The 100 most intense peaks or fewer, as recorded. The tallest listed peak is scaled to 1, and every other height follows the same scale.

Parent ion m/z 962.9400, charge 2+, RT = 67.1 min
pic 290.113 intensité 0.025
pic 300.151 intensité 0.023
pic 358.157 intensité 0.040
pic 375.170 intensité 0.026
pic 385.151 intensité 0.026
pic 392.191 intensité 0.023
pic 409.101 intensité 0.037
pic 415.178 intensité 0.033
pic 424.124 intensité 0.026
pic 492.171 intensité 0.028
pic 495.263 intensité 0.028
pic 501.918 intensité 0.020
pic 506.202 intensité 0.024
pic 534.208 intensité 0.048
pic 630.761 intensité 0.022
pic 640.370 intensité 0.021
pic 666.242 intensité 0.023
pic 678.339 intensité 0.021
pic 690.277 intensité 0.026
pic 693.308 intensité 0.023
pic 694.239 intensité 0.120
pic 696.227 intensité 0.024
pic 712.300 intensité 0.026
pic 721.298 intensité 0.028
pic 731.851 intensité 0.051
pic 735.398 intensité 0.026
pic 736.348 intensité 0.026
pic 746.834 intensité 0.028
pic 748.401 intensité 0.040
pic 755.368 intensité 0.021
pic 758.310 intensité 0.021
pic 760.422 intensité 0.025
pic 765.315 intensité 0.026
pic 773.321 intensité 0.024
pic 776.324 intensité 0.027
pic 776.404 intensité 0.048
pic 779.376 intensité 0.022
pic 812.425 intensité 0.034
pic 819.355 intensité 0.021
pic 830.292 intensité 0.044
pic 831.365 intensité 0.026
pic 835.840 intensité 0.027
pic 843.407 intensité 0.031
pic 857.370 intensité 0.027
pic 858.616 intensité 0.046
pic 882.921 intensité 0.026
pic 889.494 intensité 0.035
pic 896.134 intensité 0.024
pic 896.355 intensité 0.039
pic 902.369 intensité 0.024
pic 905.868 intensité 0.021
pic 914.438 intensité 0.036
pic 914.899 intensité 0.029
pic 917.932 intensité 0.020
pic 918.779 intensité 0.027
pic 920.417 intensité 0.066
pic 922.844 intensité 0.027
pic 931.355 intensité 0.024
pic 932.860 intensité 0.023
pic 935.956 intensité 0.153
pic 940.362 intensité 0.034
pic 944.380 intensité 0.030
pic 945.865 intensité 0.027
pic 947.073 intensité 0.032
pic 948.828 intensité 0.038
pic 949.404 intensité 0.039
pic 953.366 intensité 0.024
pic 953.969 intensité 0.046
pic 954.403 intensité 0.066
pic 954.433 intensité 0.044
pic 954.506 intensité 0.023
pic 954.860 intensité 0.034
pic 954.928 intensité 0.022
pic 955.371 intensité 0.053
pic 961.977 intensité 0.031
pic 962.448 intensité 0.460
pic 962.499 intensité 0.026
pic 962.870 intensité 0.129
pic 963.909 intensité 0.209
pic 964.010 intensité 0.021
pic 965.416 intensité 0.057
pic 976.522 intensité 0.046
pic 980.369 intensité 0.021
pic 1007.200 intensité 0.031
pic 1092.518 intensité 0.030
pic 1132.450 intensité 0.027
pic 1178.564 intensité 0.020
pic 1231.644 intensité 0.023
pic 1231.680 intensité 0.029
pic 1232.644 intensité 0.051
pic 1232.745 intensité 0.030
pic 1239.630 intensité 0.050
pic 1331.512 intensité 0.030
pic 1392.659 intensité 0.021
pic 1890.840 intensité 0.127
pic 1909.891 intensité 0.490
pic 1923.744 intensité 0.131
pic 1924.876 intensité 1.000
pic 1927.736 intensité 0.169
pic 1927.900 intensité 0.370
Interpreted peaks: 1924.876 is precursor, 694.239 is b6, 534.208 is b5, 776.404 is y6, 976.522 is y8, 830.292 is b8-H2O, 954.433 is precursor-NH3^2, 889.494 is y7, 385.151 is b4-H2O, 931.355 is b9-H2O, 1231.644 is y11, 666.242 is a6, 954.928 is precursor-NH3^2 isotope
Top hit: SPSMMC[Carbamidomethyl]PGTSLC[Carbamidomethyl]ISQIR
ID confidence: very likely
Mods: carbamidomethylation on C6 and carbamidomethylation on C12
Calculated mass: 1923.8675 Da
Precursor error: -1.1 ppm
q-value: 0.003
From protein: Low-density lipoprotein receptor-related protein 2 isoform X1 (si:dkey-88l16.3, A0A9R0A8Y0)
Measured neutral mass: 1923.865 Da
Order taken from the database: S1-M5, P7-T9, C12-R17

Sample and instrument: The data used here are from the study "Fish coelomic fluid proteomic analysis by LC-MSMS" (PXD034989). Protein digestion was performed with trypsin. The instrument used was timsTOF Pro.